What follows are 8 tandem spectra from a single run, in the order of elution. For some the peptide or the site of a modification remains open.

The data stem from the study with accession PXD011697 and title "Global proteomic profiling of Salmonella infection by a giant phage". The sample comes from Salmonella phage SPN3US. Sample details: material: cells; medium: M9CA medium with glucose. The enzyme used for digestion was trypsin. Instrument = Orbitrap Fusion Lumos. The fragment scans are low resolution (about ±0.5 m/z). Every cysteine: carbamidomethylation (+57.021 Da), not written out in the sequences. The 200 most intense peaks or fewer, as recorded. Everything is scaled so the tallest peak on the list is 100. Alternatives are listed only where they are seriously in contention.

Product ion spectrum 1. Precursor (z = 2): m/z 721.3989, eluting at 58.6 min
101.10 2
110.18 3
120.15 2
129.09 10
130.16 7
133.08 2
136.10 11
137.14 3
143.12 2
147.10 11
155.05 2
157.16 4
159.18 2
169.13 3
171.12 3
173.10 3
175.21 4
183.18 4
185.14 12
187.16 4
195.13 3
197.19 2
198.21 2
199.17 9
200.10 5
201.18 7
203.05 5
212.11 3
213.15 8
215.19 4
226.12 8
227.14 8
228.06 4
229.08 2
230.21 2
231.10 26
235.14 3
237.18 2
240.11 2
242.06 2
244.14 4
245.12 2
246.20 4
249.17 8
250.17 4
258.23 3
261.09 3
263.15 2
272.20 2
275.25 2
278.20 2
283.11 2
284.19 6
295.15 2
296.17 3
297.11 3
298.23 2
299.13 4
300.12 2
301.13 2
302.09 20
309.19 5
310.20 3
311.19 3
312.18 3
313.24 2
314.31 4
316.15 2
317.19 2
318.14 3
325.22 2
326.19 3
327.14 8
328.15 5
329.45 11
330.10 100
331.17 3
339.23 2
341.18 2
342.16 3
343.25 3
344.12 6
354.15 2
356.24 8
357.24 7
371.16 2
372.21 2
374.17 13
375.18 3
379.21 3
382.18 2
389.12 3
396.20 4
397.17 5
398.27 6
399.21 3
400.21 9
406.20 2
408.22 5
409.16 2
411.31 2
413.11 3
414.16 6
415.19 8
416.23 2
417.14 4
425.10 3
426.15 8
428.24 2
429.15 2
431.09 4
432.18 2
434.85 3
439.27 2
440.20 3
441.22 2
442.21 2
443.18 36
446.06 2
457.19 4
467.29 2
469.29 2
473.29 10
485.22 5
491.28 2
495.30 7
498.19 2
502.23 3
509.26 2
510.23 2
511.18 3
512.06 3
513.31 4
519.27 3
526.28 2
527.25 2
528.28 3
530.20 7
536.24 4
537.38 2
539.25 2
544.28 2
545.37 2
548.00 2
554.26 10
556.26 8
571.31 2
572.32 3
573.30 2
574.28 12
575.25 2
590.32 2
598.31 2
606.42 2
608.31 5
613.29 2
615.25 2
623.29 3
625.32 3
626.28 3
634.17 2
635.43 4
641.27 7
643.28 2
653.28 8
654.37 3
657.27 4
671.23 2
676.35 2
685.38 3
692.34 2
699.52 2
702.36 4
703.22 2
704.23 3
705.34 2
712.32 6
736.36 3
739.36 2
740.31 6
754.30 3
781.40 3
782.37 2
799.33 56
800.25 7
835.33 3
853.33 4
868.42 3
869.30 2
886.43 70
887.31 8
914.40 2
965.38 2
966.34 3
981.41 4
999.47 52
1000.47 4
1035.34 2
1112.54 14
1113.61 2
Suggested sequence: DDVILSPQTVQVK
Match probability: 99%
Backbone bonds with an ion: 11 of 12; Order taken from the database: none
Fragment annotation: y(1) = 147.10, y(2) = 246.20, y(3) = 374.17, y(4) = 473.29, y(5) = 574.28, y(6) = 702.36, y(7) = 799.33, y(7)++ = 400.21, y(8) = 886.43, y(9) = 999.47, y(10) = 1112.54, b(2) = 231.10, b(3) = 330.10, b(4) = 443.18, b(5) = 556.26, b(6) = 643.28, b(7) = 740.31, y(1)-H2O = 129.09, y(7)-H2O = 781.40, b(2)-H2O = 213.15, b(4)-NH3 = 426.15, b(6)-H2O = 625.32, a(2) = 203.05, a(3) = 302.09, a(4) = 415.19, a(5) = 528.28, y(3) iso1 = 375.18, y(5) iso1 = 575.25, y(7) iso1 = 800.25, y(8) iso1 = 887.31, y(9) iso1 = 1000.47, y(10) iso1 = 1113.61

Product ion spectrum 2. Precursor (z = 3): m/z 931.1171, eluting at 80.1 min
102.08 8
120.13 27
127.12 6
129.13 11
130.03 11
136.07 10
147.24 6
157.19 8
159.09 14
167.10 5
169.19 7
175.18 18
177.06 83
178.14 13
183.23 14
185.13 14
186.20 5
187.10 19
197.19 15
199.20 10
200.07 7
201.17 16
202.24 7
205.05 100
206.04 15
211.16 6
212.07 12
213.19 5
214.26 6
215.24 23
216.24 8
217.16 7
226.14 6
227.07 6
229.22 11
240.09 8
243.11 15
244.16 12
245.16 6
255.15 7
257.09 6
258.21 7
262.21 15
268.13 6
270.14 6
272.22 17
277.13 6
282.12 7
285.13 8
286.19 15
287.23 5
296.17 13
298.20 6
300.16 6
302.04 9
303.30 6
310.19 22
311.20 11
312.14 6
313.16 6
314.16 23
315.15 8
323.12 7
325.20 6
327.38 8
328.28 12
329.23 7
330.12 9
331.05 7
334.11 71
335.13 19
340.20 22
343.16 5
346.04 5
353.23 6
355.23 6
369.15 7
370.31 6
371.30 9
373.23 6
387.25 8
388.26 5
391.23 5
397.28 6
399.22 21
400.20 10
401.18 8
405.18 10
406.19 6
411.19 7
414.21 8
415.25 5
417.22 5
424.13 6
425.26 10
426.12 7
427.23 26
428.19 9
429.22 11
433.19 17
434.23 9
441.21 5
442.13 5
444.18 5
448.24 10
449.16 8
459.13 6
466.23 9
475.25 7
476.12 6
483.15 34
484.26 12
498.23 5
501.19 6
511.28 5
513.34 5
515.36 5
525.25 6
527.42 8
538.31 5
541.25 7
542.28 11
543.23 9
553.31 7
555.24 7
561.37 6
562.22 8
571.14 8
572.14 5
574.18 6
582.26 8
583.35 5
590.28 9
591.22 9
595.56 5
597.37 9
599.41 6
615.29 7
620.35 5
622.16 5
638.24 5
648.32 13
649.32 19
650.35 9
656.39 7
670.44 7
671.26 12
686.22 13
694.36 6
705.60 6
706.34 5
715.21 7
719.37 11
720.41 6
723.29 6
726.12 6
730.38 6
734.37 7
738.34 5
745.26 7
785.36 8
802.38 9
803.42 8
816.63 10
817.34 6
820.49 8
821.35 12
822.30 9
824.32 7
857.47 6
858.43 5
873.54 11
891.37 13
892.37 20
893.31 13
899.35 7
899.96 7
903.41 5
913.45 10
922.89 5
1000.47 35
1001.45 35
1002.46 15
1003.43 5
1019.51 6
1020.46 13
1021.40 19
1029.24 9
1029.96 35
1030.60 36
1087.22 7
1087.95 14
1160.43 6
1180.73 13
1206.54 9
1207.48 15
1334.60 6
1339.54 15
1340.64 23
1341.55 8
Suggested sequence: GFEVWDPSELYEPNKPTGYVPNPR
Match probability: 99%
Backbone bonds with an ion: 12 of 23; Order taken from the database: G1-F2, W5-D6, P7-L10, Y11-K15, G18-Y19, P21-N22
Fragment annotation: y(1) = 175.18, y(2) = 272.22, y(4) = 483.15, y(5) = 582.26, y(7) = 802.38, y(8) = 903.41, y(9) = 1000.47, y(14)++ = 816.63, y(18)++ = 1029.96, b(2) = 205.05, b(3) = 334.11, b(4) = 433.19, b(6) = 734.37, b(10) = 1160.43, y(4)-NH3 = 466.23, y(7)-NH3 = 785.36, b(2)-H2O = 187.10, a(2) = 177.06, a(4) = 405.18, F immonium = 120.13, Y immonium = 136.07, W immonium = 159.09, y(4) iso1 = 484.26

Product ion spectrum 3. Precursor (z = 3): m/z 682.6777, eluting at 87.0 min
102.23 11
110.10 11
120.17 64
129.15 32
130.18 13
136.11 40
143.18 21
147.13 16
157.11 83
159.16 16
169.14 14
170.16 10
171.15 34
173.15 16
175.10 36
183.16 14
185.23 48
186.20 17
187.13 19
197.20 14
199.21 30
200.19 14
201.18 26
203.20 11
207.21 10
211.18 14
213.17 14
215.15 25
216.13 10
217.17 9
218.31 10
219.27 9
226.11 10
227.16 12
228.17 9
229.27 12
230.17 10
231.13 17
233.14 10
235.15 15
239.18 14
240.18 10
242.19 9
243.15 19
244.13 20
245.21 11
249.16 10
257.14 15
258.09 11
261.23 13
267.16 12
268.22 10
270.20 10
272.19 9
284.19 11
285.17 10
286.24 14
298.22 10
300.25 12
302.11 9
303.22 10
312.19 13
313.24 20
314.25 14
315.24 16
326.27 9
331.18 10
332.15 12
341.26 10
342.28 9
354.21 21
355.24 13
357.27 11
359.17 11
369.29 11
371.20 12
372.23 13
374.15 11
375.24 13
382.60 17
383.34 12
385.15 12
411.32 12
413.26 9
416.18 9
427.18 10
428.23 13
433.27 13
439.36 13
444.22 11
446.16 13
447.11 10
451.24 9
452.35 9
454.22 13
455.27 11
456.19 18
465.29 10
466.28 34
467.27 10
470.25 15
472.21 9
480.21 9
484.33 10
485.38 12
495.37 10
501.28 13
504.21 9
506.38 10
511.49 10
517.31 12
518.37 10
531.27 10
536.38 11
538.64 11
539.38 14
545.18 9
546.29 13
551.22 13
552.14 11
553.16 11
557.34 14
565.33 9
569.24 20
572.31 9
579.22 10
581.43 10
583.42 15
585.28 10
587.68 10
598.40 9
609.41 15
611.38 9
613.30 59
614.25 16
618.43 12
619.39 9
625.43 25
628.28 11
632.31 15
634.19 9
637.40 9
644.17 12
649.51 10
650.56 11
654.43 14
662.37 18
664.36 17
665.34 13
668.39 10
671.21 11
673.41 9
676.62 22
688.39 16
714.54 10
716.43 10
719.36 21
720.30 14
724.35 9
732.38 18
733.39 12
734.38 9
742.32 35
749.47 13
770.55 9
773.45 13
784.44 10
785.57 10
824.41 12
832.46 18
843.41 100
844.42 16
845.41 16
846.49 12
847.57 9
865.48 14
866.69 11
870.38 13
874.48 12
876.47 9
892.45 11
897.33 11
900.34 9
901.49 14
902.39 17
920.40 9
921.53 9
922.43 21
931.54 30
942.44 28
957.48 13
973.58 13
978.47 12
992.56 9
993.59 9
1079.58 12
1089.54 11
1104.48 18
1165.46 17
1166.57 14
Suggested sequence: AIEEGKLESFVTEFYQR
Match probability: 99%
Backbone bonds with an ion: 11 of 16; Order taken from the database: A1-I2, E3-K6, L7-E8
Fragment annotation: y(1) = 175.10, y(2) = 303.22, y(3) = 466.28, y(4) = 613.30, y(5) = 742.32, y(6) = 843.41, y(7) = 942.44, y(8) = 1089.54, y(15)++ = 931.54, b(2) = 185.23, b(6) = 628.28, b(8) = 870.38, b(9) = 957.48, b(10) = 1104.48, a(2) or y(1)-H2O = 157.11, y(5)-H2O or b(7)-NH3 = 724.35, F immonium = 120.17, Y immonium = 136.11, y(3) iso1 = 467.27, y(4) iso1 = 614.25, y(6) iso1 = 844.42

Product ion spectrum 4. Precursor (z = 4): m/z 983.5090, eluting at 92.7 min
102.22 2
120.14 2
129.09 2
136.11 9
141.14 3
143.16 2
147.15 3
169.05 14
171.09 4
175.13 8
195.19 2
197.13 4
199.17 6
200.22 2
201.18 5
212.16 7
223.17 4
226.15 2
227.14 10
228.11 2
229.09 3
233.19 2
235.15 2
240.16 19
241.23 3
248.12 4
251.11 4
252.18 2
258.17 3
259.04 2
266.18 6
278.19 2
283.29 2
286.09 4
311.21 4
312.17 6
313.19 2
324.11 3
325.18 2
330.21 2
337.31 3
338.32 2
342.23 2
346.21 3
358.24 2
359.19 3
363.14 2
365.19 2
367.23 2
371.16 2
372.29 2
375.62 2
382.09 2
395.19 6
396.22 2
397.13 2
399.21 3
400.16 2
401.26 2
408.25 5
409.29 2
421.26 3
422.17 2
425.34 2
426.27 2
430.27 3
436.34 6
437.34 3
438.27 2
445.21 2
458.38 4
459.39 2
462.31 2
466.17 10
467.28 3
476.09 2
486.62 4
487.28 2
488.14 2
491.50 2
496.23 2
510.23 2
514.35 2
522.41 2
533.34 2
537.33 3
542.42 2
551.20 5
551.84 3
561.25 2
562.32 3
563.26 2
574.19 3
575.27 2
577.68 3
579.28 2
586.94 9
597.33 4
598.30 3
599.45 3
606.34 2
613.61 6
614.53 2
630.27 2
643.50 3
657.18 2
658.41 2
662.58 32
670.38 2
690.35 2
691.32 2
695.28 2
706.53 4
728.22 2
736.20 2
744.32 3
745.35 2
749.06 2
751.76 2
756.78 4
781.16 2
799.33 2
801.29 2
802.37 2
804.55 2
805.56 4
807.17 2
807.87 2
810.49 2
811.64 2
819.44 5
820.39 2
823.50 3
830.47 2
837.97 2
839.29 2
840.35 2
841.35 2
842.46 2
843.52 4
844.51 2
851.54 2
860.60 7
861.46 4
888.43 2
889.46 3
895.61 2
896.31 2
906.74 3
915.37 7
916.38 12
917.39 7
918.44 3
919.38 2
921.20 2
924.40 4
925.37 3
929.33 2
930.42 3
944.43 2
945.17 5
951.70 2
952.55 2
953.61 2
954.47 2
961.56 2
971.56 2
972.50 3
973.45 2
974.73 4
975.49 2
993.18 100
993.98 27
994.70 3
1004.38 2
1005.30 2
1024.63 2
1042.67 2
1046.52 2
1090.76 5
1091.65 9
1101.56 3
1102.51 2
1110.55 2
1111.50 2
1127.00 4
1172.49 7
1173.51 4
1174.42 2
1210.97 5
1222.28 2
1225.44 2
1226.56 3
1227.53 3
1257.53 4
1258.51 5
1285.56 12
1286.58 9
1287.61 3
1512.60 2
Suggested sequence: LERPTFVEEALPEPAAPVPPAPQTFAEQVQEHLHR
Match probability: 99%
Backbone bonds with an ion: 15 of 34; Order taken from the database: L1-R3, P4-T5, P12-V18, P19-V29
Fragment annotation: y(1) = 175.13, y(2) = 312.17, y(3) = 425.34, y(4) = 562.32, y(5) = 691.32, y(6) = 819.44, y(17)++ = 993.18, y(17)+++ = 662.58, b(3) = 399.21, b(5) = 597.33, b(6) = 744.32, b(7) = 843.52, b(8) = 972.50, b(9) = 1101.56, b(10) = 1172.49, b(10)++ = 586.94, b(11) = 1285.56, b(17)-NH3++ = 916.38, a(3) = 371.16, F immonium = 120.14, y(6) iso1 = 820.39, b(7) iso1 = 844.51, b(8) iso1 = 973.45, b(9) iso1 = 1102.51, b(10) iso1 = 1173.51, b(11) iso1 = 1286.58

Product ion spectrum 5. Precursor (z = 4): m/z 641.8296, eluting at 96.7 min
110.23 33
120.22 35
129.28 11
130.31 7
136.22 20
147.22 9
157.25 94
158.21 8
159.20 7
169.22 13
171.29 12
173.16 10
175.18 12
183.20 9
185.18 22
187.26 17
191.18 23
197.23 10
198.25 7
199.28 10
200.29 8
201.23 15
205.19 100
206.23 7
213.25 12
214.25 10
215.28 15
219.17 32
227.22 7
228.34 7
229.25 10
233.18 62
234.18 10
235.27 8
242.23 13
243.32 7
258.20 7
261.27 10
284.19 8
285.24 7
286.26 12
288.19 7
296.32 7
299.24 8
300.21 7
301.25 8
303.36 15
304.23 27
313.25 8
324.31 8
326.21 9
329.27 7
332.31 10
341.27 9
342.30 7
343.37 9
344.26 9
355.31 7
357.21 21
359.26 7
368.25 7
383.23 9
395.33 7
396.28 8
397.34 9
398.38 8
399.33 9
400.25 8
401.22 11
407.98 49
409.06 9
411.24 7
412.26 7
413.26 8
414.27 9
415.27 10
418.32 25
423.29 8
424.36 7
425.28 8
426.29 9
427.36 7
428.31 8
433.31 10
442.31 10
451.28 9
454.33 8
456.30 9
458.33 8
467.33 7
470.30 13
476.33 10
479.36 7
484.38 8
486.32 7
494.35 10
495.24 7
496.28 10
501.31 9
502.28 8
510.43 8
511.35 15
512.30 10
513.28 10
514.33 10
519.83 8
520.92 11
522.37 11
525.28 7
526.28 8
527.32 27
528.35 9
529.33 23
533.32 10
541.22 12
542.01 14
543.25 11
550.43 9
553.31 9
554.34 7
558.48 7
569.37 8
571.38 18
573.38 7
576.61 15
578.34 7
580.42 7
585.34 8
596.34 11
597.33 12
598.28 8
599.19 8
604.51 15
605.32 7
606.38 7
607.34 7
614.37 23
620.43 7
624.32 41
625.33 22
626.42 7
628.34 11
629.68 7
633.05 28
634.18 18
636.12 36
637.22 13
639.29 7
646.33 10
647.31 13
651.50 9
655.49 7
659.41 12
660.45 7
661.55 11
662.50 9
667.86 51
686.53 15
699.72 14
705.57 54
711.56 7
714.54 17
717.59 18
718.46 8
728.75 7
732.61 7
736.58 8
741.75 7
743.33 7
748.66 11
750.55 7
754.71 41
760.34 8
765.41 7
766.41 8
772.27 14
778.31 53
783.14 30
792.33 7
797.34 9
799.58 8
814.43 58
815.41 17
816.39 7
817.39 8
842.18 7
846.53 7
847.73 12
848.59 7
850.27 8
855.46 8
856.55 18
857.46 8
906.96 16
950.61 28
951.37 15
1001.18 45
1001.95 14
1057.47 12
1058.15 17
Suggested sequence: TMAFLTSTFHYLLSHPAIDDRK
Match probability: 99%
Backbone bonds with an ion: 16 of 21; Order taken from the database: T1-M2, S7-T8, L12-H15
Fragment annotation: y(1) = 147.22, y(2) = 303.36, y(3) = 418.32, y(4) = 533.32, y(5) = 646.33, y(6) = 717.59, y(7) = 814.43, y(7)++ = 407.98, y(11)++ = 633.05, y(12)++ = 714.54, y(13)++ = 783.14, y(14)++ = 856.55, y(16)++ = 950.61, y(17)++ = 1001.18, y(17)+++ = 667.86, y(20)+++ = 778.31, b(2) = 233.18, b(3) = 304.23, b(4) = 451.28, a(2) = 205.19, y(18)+++ or y(12)-H2O++ = 705.57, H immonium = 110.23, F immonium = 120.22, Y immonium = 136.22, y(6) iso1 = 718.46, y(7) iso1 = 815.41

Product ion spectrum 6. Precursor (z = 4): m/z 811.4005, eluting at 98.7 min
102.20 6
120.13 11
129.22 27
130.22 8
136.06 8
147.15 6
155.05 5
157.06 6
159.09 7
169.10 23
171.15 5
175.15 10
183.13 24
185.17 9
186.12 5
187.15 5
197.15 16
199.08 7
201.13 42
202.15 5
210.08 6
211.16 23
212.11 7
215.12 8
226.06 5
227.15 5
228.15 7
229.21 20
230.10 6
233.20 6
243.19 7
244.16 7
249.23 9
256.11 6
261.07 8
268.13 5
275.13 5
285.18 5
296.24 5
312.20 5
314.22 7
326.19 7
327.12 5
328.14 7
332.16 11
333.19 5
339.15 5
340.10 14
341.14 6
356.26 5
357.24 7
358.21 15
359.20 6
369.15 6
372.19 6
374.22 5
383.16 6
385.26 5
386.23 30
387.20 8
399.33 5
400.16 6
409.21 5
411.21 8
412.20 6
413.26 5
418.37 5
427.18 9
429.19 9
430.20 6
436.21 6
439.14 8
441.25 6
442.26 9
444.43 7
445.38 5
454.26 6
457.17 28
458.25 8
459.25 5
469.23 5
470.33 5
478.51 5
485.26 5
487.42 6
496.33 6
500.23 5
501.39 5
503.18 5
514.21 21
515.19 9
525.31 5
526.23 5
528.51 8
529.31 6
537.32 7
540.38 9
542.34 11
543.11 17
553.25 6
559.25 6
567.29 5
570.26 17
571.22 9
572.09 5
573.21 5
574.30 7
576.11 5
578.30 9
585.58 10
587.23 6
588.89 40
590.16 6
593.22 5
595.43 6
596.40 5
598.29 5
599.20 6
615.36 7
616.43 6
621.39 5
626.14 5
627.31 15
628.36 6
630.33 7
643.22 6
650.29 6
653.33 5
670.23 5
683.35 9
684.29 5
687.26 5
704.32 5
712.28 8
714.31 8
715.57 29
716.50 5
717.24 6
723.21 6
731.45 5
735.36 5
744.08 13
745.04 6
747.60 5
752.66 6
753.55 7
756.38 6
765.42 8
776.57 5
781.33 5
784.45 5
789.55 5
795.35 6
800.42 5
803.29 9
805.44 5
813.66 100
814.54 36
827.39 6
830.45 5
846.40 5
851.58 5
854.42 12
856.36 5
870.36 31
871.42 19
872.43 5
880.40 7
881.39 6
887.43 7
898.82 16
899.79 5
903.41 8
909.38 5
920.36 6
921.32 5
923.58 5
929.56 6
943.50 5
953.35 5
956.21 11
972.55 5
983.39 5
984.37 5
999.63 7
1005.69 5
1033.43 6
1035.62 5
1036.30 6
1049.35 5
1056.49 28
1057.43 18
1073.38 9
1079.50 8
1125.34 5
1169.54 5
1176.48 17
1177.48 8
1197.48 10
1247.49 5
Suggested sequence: EVEVKPTDQM(+15.99)CNGLPVMEIWGWIKPNR
Match probability: 75%
Also possible: EVEVKPTDQMCNGLPVM(+15.99)EIWGWIKPNR - 25%
The site of the modification is ambiguous.
Fragment annotation (best match): y(1) = 175.15, y(3) = 386.23, y(4) = 514.21, y(5) = 627.31, y(8) = 1056.49, b(3) = 358.21, b(4) = 457.17, b(2)-H2O = 211.16, b(3)-H2O = 340.10, b(4)-H2O = 439.14, a(2) = 201.13, a(4) = 429.19, b(2) or b(4)++ = 229.21, y(9)++ or b(5) = 585.58, y(11)++ or b(12)-H2O++ = 715.57, y(13)++ or y(6) = 813.66, y(7) or y(14)++ = 870.36, W immonium = 159.09, y(3) iso1 = 387.20, b(4) iso1 = 458.25, y(4) iso1 = 515.19, y(5) iso1 = 628.36, y(8) iso1 = 1057.43

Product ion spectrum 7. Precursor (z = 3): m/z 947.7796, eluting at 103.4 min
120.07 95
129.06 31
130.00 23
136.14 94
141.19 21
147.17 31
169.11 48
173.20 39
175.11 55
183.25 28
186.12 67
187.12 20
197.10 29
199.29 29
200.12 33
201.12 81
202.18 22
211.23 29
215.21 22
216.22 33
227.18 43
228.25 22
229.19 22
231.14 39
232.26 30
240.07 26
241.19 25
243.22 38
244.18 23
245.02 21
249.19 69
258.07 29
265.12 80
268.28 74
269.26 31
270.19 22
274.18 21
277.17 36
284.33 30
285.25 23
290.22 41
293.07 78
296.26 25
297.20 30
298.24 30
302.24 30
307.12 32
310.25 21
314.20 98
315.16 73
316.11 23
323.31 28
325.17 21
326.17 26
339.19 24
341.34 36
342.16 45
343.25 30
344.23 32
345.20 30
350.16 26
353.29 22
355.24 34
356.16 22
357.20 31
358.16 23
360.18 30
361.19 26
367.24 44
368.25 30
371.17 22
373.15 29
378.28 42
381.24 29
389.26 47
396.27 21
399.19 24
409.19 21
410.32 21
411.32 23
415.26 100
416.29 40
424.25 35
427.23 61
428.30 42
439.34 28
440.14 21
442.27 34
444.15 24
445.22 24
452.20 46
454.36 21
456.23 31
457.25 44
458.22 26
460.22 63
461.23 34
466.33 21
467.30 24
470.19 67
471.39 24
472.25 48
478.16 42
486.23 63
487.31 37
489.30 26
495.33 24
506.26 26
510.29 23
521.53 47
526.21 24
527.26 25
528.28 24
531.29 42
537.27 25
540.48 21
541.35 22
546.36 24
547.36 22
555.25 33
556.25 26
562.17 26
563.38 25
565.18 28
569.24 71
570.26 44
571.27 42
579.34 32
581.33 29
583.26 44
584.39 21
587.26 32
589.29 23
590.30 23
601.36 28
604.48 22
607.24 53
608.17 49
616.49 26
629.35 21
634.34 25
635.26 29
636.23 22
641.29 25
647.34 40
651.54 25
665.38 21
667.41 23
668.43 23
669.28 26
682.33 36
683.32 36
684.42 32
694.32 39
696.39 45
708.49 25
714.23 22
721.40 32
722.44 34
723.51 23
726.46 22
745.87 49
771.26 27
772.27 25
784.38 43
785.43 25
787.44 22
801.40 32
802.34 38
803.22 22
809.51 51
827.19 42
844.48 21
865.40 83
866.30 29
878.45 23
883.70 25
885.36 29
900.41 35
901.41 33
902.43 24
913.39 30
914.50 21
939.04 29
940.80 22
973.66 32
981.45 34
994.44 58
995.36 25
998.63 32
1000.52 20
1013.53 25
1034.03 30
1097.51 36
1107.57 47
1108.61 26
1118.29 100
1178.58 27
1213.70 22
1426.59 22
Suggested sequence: YEGQEPAADDILIVDDALEHTWQGR
Match probability: 99%
Backbone bonds with an ion: 16 of 24; Order taken from the database: Y1-E2, P6-A7, V14-D16, A17-L18, Q23-G24
Fragment annotation: y(1) = 175.11, y(3) = 360.18, y(4) = 546.36, y(5) = 647.34, y(6) = 784.38, y(7) = 913.39, y(9) = 1097.51, y(12) = 1426.59, y(14)++ = 827.19, y(15)++ = 883.70, y(17)++ = 998.63, y(18)++ = 1034.03, y(20)++ = 1118.29, b(2) = 293.07, b(3) = 350.16, b(4) = 478.16, b(5) = 607.24, b(13)++ = 708.49, y(5)-H2O = 629.35, a(2) = 265.12, Y immonium = 136.14, y(6) iso1 = 785.43, y(7) iso1 = 914.50

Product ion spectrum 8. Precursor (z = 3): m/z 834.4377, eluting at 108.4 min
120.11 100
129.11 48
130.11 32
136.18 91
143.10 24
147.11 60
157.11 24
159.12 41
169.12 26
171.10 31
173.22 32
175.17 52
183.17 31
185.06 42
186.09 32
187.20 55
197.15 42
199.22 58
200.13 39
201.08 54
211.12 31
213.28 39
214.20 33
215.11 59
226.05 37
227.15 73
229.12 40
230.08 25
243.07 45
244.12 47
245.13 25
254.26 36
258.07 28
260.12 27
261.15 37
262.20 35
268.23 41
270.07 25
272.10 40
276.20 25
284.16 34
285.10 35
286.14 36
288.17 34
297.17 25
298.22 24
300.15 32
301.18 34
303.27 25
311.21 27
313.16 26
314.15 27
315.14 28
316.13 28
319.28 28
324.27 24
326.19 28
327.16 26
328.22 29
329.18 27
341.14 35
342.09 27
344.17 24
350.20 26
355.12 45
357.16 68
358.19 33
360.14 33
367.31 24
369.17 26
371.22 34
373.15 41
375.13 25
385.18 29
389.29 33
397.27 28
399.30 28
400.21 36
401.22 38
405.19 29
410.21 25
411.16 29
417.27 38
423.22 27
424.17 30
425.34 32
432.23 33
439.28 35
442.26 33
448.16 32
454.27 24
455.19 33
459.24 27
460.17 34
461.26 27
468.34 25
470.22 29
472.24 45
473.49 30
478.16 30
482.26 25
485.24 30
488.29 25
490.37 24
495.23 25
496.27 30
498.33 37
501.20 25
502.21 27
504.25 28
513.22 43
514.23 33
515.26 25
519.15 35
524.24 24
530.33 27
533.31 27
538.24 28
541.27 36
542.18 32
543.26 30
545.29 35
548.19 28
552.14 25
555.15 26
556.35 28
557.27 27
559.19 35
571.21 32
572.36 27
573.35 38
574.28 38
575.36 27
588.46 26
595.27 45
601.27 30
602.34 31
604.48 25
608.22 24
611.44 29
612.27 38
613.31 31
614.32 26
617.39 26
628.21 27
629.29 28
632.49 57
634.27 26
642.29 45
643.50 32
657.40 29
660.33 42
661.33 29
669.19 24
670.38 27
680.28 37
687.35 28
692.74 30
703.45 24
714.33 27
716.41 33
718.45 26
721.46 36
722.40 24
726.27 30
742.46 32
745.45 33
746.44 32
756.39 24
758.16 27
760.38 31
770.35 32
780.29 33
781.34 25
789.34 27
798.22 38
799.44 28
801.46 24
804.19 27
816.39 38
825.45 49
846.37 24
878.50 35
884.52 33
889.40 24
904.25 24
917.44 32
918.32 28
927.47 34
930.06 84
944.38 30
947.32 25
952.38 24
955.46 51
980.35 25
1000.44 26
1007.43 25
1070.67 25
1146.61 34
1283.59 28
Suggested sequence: VNGELVDASDLIENDATLSIITAK
Match probability: 99%
Backbone bonds with an ion: 13 of 23; Order taken from the database: V1-E4, D7-D10, L11-E13, N14-D15, T22-A23
Fragment annotation: y(1) = 147.11, y(3) = 319.28, y(4) = 432.23, y(5) = 545.29, y(6) = 632.49, y(7) = 745.45, y(8) = 846.37, y(9) = 917.44, y(11) = 1146.61, b(4) = 400.21, b(5) = 513.22, b(6) = 612.27, b(10) = 1000.44, b(5)-H2O = 495.23, a(3) = 243.07